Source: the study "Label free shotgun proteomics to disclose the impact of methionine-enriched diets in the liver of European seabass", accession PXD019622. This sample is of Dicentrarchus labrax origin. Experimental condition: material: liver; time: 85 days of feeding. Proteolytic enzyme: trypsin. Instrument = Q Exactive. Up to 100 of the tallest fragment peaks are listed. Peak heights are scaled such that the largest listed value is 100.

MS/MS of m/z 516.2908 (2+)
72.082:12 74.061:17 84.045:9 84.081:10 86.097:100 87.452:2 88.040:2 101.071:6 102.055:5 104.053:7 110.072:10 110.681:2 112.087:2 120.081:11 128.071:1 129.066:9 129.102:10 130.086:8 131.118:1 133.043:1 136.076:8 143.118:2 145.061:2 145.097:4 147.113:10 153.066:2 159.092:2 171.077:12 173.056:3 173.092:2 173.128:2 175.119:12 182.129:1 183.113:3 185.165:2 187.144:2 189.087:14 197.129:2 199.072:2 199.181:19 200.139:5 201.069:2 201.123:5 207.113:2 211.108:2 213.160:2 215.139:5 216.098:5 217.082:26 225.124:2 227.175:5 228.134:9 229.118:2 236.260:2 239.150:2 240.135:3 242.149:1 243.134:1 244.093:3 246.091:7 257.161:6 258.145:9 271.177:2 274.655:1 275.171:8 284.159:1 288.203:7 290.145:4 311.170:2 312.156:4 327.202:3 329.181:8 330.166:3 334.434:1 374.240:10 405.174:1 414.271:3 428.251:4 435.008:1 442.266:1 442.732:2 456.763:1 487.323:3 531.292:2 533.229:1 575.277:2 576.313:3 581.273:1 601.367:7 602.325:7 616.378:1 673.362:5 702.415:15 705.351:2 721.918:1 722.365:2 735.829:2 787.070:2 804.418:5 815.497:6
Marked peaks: 147.113 -> y1 +K | 275.171 -> y2 +Q | 374.240 -> y3 +V | 487.323 -> y4 +I | 601.367 -> y5 +N | 702.415 -> y6 +T | 815.497 -> y7 +L | 217.082 -> b2 +TD | 330.166 -> b3 +L | 129.102 -> y1-H2O | 130.086 -> y1-NH3 | 257.161 -> y2-H2O | 258.145 -> y2-NH3 | 456.763 -> y8-H2O^2 | 199.072 -> b2-H2O | 312.156 -> b3-H2O | 74.061 -> a1 | 189.087 -> a2 | 185.165 -> internal IV-CO | 187.144 -> internal LT-CO | 197.129 -> internal LT-H2O | 200.139 -> internal NI-CO | 201.123 -> internal DL-CO | 213.160 -> internal IV | 215.139 -> internal LT | 216.098 -> internal TN | 228.134 -> internal NI | 229.118 -> internal DL | 311.170 -> internal LTN-H2O | 327.202 -> internal NIV | 329.181 -> internal LTN | 428.251 -> internal TNIV | 442.266 -> internal LTNI | 72.082 -> immonium V | 84.045 -> immonium Q-NH3 | 84.081 -> immonium K-NH3 | 86.097 -> immonium L/I | 88.040 -> immonium D | 101.071 -> immonium Q
Best candidate: TDLTNIVQK
Conf.: 0.99
Other possibilities: none
Modified residues: none
Bonds covered: 7 of 8
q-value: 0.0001
Precursor neutral mass: 1030.567 Da
Order not fixed by the main ion series: T1-D2